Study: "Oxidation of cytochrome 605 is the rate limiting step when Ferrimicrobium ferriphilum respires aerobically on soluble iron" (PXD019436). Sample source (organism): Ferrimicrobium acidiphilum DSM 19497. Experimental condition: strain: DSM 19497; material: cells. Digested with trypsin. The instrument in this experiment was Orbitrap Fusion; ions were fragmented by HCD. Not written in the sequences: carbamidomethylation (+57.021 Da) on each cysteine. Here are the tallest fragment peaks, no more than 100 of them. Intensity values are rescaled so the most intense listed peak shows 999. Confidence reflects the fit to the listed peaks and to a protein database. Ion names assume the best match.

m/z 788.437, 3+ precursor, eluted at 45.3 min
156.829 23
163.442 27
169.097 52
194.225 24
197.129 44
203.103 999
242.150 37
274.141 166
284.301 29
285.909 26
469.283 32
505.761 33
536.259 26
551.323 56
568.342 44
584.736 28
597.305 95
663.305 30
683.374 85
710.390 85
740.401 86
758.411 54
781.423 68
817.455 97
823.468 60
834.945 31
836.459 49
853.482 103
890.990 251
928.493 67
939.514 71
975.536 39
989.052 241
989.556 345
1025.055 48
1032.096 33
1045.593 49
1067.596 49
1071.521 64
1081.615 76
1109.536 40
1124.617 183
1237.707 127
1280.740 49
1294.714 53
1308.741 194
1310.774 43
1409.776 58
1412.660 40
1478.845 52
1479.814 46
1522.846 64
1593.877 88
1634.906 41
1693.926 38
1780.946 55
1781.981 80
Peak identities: 203.103 y_2, 274.141 y_3, 242.150 b_3, 469.283 b_5, 568.342 b_6, 683.374 b_7, 740.401 b_8, 853.482 b_9, 1294.714 b_13, 817.455 b_16++, 1780.946 b_17, 890.990 b_17++, 939.514 b_18++, 989.052 b_19++, 1045.593 b_20++, 1308.741 y_12-H2O, 551.323 b_6-NH3, 836.459 b_9-NH3, 169.097 int. AP, 197.129 int. PV, 989.556 b_19++ isotope
Match: LGALNVDGLPSTRPIEFPVIAPS, probability 99%
Formula: C108H175N27O32 | Monoisotopic mass: 2362.2896 Da | Share of listed intensity explained: 61% | Backbone bonds with an ion: 13 of 22 | Protein: Aminopeptidase (pepN, A0A0D8FXE1) | Residues: 353-375 | Taxon: Ferrimicrobium acidiphilum | Residues the ladder does not order: L1-A3, L4-N5, P10-R13, P14-E16, P22-S23